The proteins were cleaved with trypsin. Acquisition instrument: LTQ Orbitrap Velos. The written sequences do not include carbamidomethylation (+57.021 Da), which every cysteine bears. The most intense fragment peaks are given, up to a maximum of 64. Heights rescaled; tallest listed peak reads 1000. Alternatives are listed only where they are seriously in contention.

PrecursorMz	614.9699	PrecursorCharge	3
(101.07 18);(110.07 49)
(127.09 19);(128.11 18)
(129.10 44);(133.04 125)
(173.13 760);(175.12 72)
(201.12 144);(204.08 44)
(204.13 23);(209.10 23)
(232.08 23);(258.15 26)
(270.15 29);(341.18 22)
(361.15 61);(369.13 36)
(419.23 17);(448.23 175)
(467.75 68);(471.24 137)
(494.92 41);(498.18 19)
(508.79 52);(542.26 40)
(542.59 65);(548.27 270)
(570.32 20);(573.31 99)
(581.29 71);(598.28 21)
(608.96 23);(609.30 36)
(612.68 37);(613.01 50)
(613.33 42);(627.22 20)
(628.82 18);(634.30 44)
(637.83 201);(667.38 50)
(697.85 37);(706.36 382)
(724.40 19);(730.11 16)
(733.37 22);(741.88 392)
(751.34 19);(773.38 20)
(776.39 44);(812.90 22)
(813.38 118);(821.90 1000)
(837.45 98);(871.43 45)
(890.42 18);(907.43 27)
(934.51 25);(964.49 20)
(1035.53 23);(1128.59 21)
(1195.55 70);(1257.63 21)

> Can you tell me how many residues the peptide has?
Length: 15 residues.

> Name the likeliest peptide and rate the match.
1) TVCAHEELLRADLCR (secure, 99%)

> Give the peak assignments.
175.12 → y_1 +R
448.23 → y_3 +LC
634.30 → y_5 +AD
508.79 → y_8^2+ +LLR
573.31 → y_9^2+ +E
637.83 → y_10^2+ +E
706.36 → y_11^2+ +H
741.88 → y_12^2+ +A
494.92 → y_12^3+
821.90 → y_13^2+ +C
548.27 → y_13^3+
871.43 → y_14^2+ +V
581.29 → y_14^3+
201.12 → b_2 +TV
361.15 → b_3 +C
773.38 → y_6-17
1128.59 → y_9-17
1257.63 → y_10-17
628.82 → y_10-18^2+
697.85 → y_11-17^2+
733.37 → y_12-17^2+
812.90 → y_13-18^2+
813.38 → y_13-17^2+
173.13 → a_2
608.96 → parent-18^3+
609.30 → parent-17^3+
204.08 → CA-28 internal
209.10 → AH internal
232.08 → CA internal
369.13 → CAH internal
498.18 → CAHE internal
110.07 → Imm-H
133.04 → Imm-C(cam)